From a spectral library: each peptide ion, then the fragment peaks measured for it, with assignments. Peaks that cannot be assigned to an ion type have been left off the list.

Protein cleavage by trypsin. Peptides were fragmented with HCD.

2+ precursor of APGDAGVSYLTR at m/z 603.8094
86.095; 5 (immonium L/I) / 136.075; 9 (immonium Y)
141.101; 16 (a2) / 155.081; 5 (internal-PG)
169.096; 11 (b2) / 175.118; 14 (y1)
226.119; 7 (b3) / 270.107; 23 (internal-PGD)
276.166; 5 (y2) / 313.151; 4 (a4)
341.144; 29 (b4) / 398.164; 6 (internal-PGDAG)
412.182; 7 (b5) / 497.235; 5 (internal-PGDAGV)
552.308; 9 (y4) / 559.288; 9 (y11-H2O++)
568.291; 100 (y11++) / 594.808; 6 (prec-H2O++)
639.346; 42 (y5) / 738.406; 10 (y6)
795.435; 49 (y7) / 866.473; 37 (y8)
981.500; 17 (y9) / 1038.519; 74 (y10)
Assignment confidence: very strong

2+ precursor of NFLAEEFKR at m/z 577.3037
86.095; 22 (immonium L/I) / 120.080; 54 (immonium F)
175.119; 15 (y1) / 185.127; 8 (internal-LA)
234.123; 69 (a2) / 262.118; 42 (b2)
375.203; 27 (b3) / 446.751; 12 (y7++)
450.277; 7 (y3) / 520.278; 10 (y8++)
579.320; 9 (y4) / 708.365; 32 (y5)
779.404; 100 (y6) / 892.488; 84 (y7)
Assignment confidence: very strong